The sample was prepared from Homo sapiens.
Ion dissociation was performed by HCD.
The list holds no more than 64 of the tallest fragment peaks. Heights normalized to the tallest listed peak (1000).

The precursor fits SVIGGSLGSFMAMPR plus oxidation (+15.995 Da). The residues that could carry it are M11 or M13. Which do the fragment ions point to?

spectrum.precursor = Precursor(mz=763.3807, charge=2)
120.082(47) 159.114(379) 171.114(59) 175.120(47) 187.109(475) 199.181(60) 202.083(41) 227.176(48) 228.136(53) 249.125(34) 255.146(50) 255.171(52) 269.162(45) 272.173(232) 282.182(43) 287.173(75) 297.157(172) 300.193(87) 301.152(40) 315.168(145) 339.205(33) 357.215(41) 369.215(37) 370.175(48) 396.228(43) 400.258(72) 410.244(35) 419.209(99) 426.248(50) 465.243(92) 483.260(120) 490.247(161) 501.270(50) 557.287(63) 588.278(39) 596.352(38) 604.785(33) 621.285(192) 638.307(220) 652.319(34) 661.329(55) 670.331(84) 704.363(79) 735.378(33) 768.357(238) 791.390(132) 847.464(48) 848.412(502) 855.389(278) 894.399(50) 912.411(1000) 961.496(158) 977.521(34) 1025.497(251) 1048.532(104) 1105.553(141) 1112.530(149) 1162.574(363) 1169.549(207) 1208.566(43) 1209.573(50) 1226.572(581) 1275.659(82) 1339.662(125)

It is M13, and not M11, that fits y(3) at 419.209 and y(4) at 490.247. It is on M13, making the peptide SVIGGSLGSFMAM[+15.9949]PR.

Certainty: 99%
Peak assignments: {"120.082": "immonium F", "159.114": "a(2)", "171.114": "int(IG)", "175.120": "y(1)", "187.109": "b(2)", "202.083": "int(GGS)", "228.136": "int(IGG)", "255.146": "y(2)-NH3", "272.173": "y(2)", "282.182": "b(3)-H2O", "300.193": "b(3)", "315.168": "int(IGGS)", "339.205": "b(4)-H2O", "357.215": "b(4)", "396.228": "b(5)-H2O", "419.209": "y(3)", "426.248": "y(4)-CH4SO", "483.260": "b(6)-H2O", "490.247": "y(4)", "501.270": "b(6)", "557.287": "y(5)-CH4SO", "604.785": "y(12)-H2O^2+", "621.285": "y(5)", "661.329": "y(13)-H2O^2+", "670.331": "y(13)^2+", "704.363": "y(6)-CH4SO", "768.357": "y(6)", "791.390": "y(7)-CH4SO", "848.412": "y(8)-CH4SO", "855.389": "y(7)", "894.399": "y(8)-H2O", "912.411": "y(8)", "961.496": "y(9)-CH4SO", "1025.497": "y(9)", "1048.532": "y(10)-CH4SO", "1105.553": "y(11)-CH4SO", "1112.530": "y(10)", "1162.574": "y(12)-CH4SO", "1169.549": "y(11)", "1208.566": "y(12)-H2O", "1209.573": "y(12)-H2O iso1", "1226.572": "y(12)", "1275.659": "y(13)-CH4SO", "1339.662": "y(13)"}